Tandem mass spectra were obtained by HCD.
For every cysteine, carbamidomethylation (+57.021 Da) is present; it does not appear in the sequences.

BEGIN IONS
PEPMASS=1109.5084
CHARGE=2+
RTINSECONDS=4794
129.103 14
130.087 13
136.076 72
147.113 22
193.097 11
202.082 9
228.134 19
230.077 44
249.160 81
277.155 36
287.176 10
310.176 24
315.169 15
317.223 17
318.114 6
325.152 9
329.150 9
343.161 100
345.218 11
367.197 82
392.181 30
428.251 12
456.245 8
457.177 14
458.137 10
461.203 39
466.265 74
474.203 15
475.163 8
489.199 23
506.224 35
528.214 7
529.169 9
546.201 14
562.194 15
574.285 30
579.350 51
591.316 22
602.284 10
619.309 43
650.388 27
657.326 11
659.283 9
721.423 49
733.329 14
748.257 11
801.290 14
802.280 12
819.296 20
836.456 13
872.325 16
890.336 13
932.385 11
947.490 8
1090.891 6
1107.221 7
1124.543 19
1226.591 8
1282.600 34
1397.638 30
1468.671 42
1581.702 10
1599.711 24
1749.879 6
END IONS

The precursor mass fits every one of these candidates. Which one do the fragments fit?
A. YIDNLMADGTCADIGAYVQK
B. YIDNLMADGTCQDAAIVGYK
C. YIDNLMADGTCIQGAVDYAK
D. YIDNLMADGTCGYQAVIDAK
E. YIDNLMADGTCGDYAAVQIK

Option B.

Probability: 99%
Interpreted peaks:
* 147.113 = y1
* 310.176 = y2
* 367.197 = y3
* 466.265 = y4
* 579.350 = y5
* 650.388 = y6
* 721.423 = y7
* 836.456 = y8
* 1124.543 = y10
* 1282.600 = y12
* 1397.638 = y13
* 1468.671 = y14
* 1599.711 = y15
* 277.155 = b2
* 392.181 = b3
* 506.224 = b4
* 619.309 = b5
* 129.103 = y1-H2O
* 130.087 = y1-NH3
* 947.490 = y9-NH3
* 1581.702 = y15-H2O
* 489.199 = b4-NH3
* 602.284 = b5-NH3
* 733.329 = b6-NH3
* 249.160 = a2
* 591.316 = a5
* 202.082 = int(DN-CO)
* 228.134 = int(NL)
* 230.077 = int(DN)
* 318.114 = int(MAD)
* 343.161 = int(IDN)
* 456.245 = int(IDNL)
* 474.203 = int(DNLM)
* 475.163 = int(CQDA)
* 136.076 = imm Y